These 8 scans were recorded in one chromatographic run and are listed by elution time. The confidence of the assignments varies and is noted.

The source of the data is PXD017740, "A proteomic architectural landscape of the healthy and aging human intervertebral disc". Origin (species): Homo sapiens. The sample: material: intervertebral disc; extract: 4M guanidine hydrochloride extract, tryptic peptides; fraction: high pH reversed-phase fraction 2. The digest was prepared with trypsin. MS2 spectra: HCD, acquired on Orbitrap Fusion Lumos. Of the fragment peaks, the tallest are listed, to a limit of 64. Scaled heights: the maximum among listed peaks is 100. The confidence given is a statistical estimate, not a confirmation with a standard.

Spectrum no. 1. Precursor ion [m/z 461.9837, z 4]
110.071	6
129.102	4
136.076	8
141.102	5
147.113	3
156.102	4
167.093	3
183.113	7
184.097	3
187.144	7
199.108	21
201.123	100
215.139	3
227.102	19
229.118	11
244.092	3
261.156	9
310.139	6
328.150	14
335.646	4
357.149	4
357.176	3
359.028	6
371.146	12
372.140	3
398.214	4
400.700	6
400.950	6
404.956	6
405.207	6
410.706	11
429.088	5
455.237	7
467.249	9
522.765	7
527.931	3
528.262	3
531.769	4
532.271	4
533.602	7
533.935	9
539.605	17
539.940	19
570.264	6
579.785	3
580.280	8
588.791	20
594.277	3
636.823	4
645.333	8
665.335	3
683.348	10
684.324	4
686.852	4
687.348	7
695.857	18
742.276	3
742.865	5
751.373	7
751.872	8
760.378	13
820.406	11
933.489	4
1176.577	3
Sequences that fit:
#1 DLPETLNELHLDH[Carbamidomethyl]NK: likely, 65%
#2 DLPETLNELHLD[Carbamidomethyl]HNK: unlikely, 5%
Same sequence; the site is what is uncertain.
Measured neutral mass: 1843.906 Da
Peaks accounted for (top candidate): 147.113 (y1 +K) | 261.156 (y2 +N) | 455.237 (y3 +H[Carbamidomethyl]) | 570.264 (y4 +D) | 683.348 (y5 +L) | 820.406 (y6 +H) | 410.706 (y6^2+) | 933.489 (y7 +L) | 467.249 (y7^2+) | 531.769 (y8^2+ +E) | 1176.577 (y9 +N) | 588.791 (y9^2+) | 645.333 (y10^2+ +L) | 760.378 (y12^2+ +ET) | 539.605 (y13^3+ +P) | 404.956 (y13^4+) | 229.118 (b2 +DL) | 129.102 (y1-H2O) | 665.335 (y5-H2O) | 522.765 (y8-H2O^2+) | 579.785 (y9-H2O^2+) | 580.280 (y9-NH3^2+) | 636.823 (y10-NH3^2+) | 687.348 (y11-NH3^2+) | 751.373 (y12-H2O^2+) | 751.872 (y12-NH3^2+) | 201.123 (a2) | 187.144 (int. TL-CO) | 199.108 (int. PE-CO) | 215.139 (int. TL) | 227.102 (int. PE) | 244.092 (int. NE) | 310.139 (int. PET-H2O) | 328.150 (int. PET) | 357.176 (int. LNE) | 684.324 (int. PETLNE) | 110.071 (imm H) | 405.207 (y13^4+ iso1) | 532.271 (y8^2+ iso1) | 539.940 (y13^3+ iso1)

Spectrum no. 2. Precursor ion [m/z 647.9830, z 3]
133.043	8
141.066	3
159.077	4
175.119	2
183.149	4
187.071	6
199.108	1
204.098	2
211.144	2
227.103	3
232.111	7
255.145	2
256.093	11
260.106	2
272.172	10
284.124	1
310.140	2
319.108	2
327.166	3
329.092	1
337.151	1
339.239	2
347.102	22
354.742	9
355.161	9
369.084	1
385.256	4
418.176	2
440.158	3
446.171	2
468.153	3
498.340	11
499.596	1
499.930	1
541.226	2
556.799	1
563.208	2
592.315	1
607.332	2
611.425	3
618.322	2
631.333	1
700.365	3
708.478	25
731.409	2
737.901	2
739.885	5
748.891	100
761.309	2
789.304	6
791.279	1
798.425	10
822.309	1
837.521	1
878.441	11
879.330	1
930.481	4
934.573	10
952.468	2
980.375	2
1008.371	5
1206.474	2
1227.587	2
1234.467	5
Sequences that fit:
#1 GEC[Carbamidomethyl]VPGEQEPEPILIPR, carrying a sodium ion in place of a proton (+21.982 Da) at an undetermined site: probable, 90%
Measured neutral mass: 1940.927 Da
Peaks accounted for: 175.119 (y1 +R) | 272.172 (y2 +P) | 385.256 (y3 +I) | 498.340 (y4 +L) | 611.425 (y5 +I) | 708.478 (y6 +P) | 354.742 (y6^2+) | 837.521 (y7 +E) | 934.573 (y8 +P) | 700.365 (y12^2+) | 748.891 (y13^2+ +P) | 798.425 (y14^2+ +V) | 878.441 (y15^2+ +C[Carbamidomethyl]) | 187.071 (b2 +GE) | 347.102 (b3 +C[Carbamidomethyl]) | 446.171 (b4 +V) | 879.330 (b8) | 1008.371 (b9 +E) | 1234.467 (b11 +PE) | 255.145 (y2-NH3) | 739.885 (y13-H2O^2+) | 329.092 (b3-H2O) | 159.077 (a2) | 319.108 (a3) | 418.176 (a4) | 980.375 (a9) | 1206.474 (a11) | 183.149 (int. PI-CO) | 199.108 (int. EP-CO) | 211.144 (int. PI) | 227.103 (int. EP) | 232.111 (int. C[Carbamidomethyl]V-CO) | 260.106 (int. C[Carbamidomethyl]V) | 337.151 (int. QEP-H2O) | 355.161 (int. QEP) | 563.208 (int. PGE[Cation:Na]QE) | 133.043 (imm C(cam))

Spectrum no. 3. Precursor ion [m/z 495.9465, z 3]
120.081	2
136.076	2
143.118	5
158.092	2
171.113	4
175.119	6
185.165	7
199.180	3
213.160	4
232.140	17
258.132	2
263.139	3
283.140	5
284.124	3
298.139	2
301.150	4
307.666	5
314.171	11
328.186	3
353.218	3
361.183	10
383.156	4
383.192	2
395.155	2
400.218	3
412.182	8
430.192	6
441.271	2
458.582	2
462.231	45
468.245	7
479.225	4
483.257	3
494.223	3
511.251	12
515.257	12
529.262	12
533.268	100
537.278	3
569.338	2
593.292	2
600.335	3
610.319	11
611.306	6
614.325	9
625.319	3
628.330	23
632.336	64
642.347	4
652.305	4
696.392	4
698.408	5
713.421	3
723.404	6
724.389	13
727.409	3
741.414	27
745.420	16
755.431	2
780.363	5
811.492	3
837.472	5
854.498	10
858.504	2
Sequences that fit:
#1 EK[Carbamyl]EVVLLVATEGR: possible, 50%
#2 [Carbamyl]-EKEVVLLVATEGR: possible, 40%
Same sequence; the site is what is uncertain.
Measured neutral mass: 1484.818 Da
Peaks accounted for (top candidate): 175.119 (y1 +R) | 232.140 (y2 +G) | 361.183 (y3 +E) | 462.231 (y4 +T) | 533.268 (y5 +A) | 632.336 (y6 +V) | 745.420 (y7 +L) | 858.504 (y8 +L) | 301.150 (b2 +EK[Carbamyl]) | 430.192 (b3 +E) | 529.262 (b4 +V) | 628.330 (b5 +V) | 741.414 (b6 +L) | 854.498 (b7 +L) | 158.092 (y1-NH3) | 515.257 (y5-H2O) | 258.132 (y5-H2O^2+) | 614.325 (y6-H2O) | 307.666 (y6-H2O^2+) | 727.409 (y7-H2O) | 283.140 (b2-H2O) | 284.124 (b2-NH3) | 412.182 (b3-H2O) | 511.251 (b4-H2O) | 610.319 (b5-H2O) | 611.306 (b5-NH3) | 723.404 (b6-H2O) | 724.389 (b6-NH3) | 837.472 (b7-NH3) | 600.335 (a5) | 713.421 (a6) | 143.118 (int. VA-CO) | 171.113 (int. VA) | 185.165 (int. VL-CO) | 213.160 (int. VL) | 328.186 (int. EVV) | 400.218 (int. K[Carbamyl]EV) | 441.271 (int. EVVL)

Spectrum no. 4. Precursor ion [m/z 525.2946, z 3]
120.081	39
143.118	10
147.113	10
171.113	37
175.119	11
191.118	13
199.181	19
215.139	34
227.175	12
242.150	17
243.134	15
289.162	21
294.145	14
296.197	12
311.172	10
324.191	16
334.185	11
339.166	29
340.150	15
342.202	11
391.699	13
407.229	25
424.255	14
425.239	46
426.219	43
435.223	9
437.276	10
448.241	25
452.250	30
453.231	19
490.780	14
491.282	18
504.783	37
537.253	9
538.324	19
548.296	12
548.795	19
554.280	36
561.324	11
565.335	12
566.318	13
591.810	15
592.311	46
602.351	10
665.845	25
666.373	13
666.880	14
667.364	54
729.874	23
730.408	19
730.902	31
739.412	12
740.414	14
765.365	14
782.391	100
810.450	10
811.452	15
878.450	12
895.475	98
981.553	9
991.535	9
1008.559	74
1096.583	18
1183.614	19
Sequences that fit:
#1 LEN[Ammonia-loss]LLLLDLQHNR: likely, 75%
Measured neutral mass: 1572.862 Da
Peaks accounted for: 175.119 (y1 +R) | 289.162 (y2 +N) | 426.219 (y3 +H) | 554.280 (y4 +Q) | 667.364 (y5 +L) | 334.185 (y5^2+) | 782.391 (y6 +D) | 391.699 (y6^2+) | 895.475 (y7 +L) | 448.241 (y7^2+) | 1008.559 (y8 +L) | 504.783 (y8^2+) | 561.324 (y9^2+ +L) | 666.373 (y11^2+ +N[Ammonia-loss]L) | 730.902 (y12^2+ +E) | 243.134 (b2 +LE) | 340.150 (b3 +N[Ammonia-loss]) | 453.231 (b4 +L) | 566.318 (b5 +L) | 537.253 (y4-NH3) | 765.365 (y6-NH3) | 878.450 (y7-NH3) | 991.535 (y8-NH3) | 435.223 (b4-H2O) | 215.139 (a2) | 425.239 (a4) | 538.324 (a5) | 199.181 (int. LL-CO) | 227.175 (int. LL) | 242.150 (int. LQ) | 324.191 (int. N[Ammonia-loss]LL) | 342.202 (int. LLD) | 437.276 (int. N[Ammonia-loss]LLL) | 666.880 (y11^2+ iso1)

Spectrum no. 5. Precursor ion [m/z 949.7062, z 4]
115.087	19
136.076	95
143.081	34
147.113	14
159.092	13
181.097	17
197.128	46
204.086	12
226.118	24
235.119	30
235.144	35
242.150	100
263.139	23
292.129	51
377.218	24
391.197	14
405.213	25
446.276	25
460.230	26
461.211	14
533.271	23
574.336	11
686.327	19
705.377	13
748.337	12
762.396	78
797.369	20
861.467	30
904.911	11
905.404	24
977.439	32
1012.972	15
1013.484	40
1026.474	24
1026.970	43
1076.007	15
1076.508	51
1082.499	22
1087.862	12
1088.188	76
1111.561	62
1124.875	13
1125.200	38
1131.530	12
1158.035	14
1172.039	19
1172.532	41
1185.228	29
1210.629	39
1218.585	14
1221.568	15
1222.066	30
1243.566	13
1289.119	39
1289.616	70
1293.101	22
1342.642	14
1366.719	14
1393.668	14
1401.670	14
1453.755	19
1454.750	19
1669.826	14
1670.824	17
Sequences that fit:
#1 AAVYQPQ[Deamidated]PHPQPPPYGHC[Carbamidomethyl]VTDSGVVYSVGMQWLK at M+1: likely, 70%
#2 AAVYQPQPHPQ[Deamidated]PPPYGHC[Carbamidomethyl]VTDSGVVYSVGMQWLK at M+1: unlikely, 20%
Measured neutral mass: 3794.796 Da (M+1 peak)
Peaks accounted for (top candidate): 147.113 (y1 +K) | 446.276 (y3 +WL) | 574.336 (y4 +Q) | 705.377 (y5 +M) | 762.396 (y6 +G) | 861.467 (y7 +V) | 1111.561 (y9 +YS) | 1210.629 (y10 +V) | 1366.719 (y12 +GV) | 1453.755 (y13 +S) | 1669.826 (y15 +TD) | 1289.119 (y23^2+) | 1401.670 (y25^2+ +PQ) | 1088.188 (y29^3+) | 1185.228 (y31^3+ +YQ) | 143.081 (b2 +AA) | 242.150 (b3 +V) | 405.213 (b4 +Y) | 533.271 (b5 +Q) | 1218.585 (b11) | 1243.566 (b23^2+) | 1293.101 (b24^2+ +V) | 1342.642 (b25^2+ +V) | 115.087 (a2) | 377.218 (a4) | 226.118 (int. QP) | 235.119 (int. PH) | 235.144 (int. VY-CO) | 263.139 (int. VY) | 292.129 (int. YQ) | 391.197 (int. VYQ) | 460.230 (int. PHPQ) | 686.327 (int. PQ[Deamidated]PHPQ) | 136.076 (imm Y) | 159.092 (imm W) | 1289.616 (y23^2+ iso1) | 1454.750 (y13 iso1) | 1670.824 (y15 iso1)

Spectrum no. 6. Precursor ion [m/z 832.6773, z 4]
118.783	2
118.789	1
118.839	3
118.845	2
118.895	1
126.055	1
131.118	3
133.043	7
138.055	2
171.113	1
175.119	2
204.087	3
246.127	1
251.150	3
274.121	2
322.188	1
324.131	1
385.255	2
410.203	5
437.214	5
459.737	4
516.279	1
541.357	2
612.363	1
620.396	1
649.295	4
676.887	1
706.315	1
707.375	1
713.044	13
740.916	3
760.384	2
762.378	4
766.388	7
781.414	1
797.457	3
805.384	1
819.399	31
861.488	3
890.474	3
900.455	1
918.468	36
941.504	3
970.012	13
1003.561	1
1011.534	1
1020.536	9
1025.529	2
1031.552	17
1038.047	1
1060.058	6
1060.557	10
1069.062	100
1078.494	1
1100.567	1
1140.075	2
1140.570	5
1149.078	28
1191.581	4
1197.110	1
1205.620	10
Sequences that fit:
#1 LHADPDLGVLC[Carbamidomethyl]PTGC[Carbamidomethyl]QLQEALLQQERPIR: confident, 99%
Precursor mass error: -1.9 ppm; Measured neutral mass: 3326.680 Da
Peaks accounted for: 175.119 (y1 +R) | 385.255 (y3 +PI) | 541.357 (y4 +R) | 612.363 (y10^2+) | 676.887 (y11^2+ +E) | 740.916 (y12^2+ +Q) | 797.457 (y13^2+ +L) | 861.488 (y14^2+ +Q) | 941.504 (y15^2+ +C[Carbamidomethyl]) | 970.012 (y16^2+ +G) | 1020.536 (y17^2+ +T) | 1069.062 (y18^2+ +P) | 713.044 (y18^3+) | 1149.078 (y19^2+ +C[Carbamidomethyl]) | 766.388 (y19^3+) | 1205.620 (y20^2+ +L) | 251.150 (b2 +LH) | 322.188 (b3 +A) | 437.214 (b4 +D) | 649.295 (b6 +PD) | 762.378 (b7 +L) | 819.399 (b8 +G) | 410.203 (b8^2+) | 918.468 (b9 +V) | 459.737 (b9^2+) | 1031.552 (b10 +L) | 516.279 (b10^2+) | 1191.581 (b11 +C[Carbamidomethyl]) | 1011.534 (y17-H2O^2+) | 1060.058 (y18-H2O^2+) | 1060.557 (y18-NH3^2+) | 1140.075 (y19-H2O^2+) | 1140.570 (y19-NH3^2+) | 1197.110 (y20-NH3^2+) | 900.455 (b9-H2O) | 890.474 (a9) | 1003.561 (a10) | 171.113 (int. LG) | 246.127 (int. LC[Carbamidomethyl]-CO) | 274.121 (int. LC[Carbamidomethyl]) | 324.131 (int. HAD) | 133.043 (imm C(cam))

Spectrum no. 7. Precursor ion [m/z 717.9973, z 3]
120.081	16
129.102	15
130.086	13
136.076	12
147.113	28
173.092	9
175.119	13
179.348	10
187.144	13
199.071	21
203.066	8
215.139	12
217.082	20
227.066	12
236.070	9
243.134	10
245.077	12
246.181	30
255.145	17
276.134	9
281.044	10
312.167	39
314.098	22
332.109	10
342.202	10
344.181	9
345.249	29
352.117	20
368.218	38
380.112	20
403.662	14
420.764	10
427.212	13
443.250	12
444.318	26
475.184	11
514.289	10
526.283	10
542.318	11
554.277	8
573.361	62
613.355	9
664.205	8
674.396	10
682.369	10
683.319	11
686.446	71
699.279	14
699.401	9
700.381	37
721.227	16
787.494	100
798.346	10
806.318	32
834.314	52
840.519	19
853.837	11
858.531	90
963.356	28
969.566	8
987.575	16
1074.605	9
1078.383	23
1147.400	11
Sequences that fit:
#1 C[Trioxidation]EVM[Oxidation]HGIEDSEATLEVVVK: probable, 85%
Precursor mass error: -0.5 ppm; Measured neutral mass: 2150.970 Da
Peaks accounted for: 147.113 (y1 +K) | 246.181 (y2 +V) | 345.249 (y3 +V) | 444.318 (y4 +V) | 573.361 (y5 +E) | 686.446 (y6 +L) | 787.494 (y7 +T) | 858.531 (y8 +A) | 987.575 (y9 +E) | 1074.605 (y10 +S) | 281.044 (b2 +C[Trioxidation]E) | 380.112 (b3 +V) | 664.205 (b5 +M[Oxidation]H) | 721.227 (b6 +G) | 834.314 (b7 +I) | 963.356 (b8 +E) | 1078.383 (b9 +D) | 129.102 (y1-H2O) | 130.086 (y1-NH3) | 840.519 (y8-H2O) | 420.764 (y8-H2O^2+) | 969.566 (y9-H2O) | 1147.400 (b10-H2O) | 352.117 (a3) | 806.318 (a7) | 173.092 (int. AT) | 187.144 (int. TL-CO) | 199.071 (int. SE-H2O) | 203.066 (int. DS) | 215.139 (int. TL) | 217.082 (int. SE) | 227.066 (int. ED-H2O) | 243.134 (int. IE) | 245.077 (int. ED) | 314.098 (int. EDS-H2O) | 332.109 (int. EDS) | 342.202 (int. LEV) | 344.181 (int. TLE) | 443.250 (int. TLEV)

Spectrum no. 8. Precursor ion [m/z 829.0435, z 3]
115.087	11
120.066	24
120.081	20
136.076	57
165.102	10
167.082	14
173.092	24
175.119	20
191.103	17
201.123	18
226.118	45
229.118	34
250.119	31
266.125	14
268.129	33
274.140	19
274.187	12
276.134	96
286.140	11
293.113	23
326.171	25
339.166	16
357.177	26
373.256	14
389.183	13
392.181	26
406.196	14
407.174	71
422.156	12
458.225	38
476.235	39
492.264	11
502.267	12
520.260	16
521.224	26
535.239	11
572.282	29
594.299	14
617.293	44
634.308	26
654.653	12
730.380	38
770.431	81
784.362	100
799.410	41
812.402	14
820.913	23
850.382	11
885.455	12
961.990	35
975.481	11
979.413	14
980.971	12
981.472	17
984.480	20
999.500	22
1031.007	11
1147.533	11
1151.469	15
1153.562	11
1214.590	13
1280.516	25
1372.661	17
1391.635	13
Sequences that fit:
#1 VEYELSEEGDEPQYLDLPSTAT: confident, 99%
Precursor mass error: +0.8 ppm; Measured neutral mass: 2484.109 Da
Peaks accounted for: 120.066 (y1 +T) | 191.103 (y2 +A) | 476.235 (y5 +PST) | 229.118 (b2 +VE) | 392.181 (b3 +Y) | 521.224 (b4 +E) | 634.308 (b5 +L) | 850.382 (b7 +SE) | 1151.469 (b10 +EGD) | 1280.516 (b11 +E) | 173.092 (y2-H2O) | 274.140 (y3-H2O) | 458.225 (y5-H2O) | 201.123 (a2) | 268.129 (int. PST-H2O) | 286.140 (int. PST) | 326.171 (int. DLP) | 357.177 (int. PSTA) | 389.183 (int. PQY) | 406.196 (int. YEL) | 422.156 (int. EYE) | 502.267 (int. PQYL) | 535.239 (int. EYEL) | 617.293 (int. PQYLD) | 730.380 (int. PQYLDL) | 136.076 (imm Y)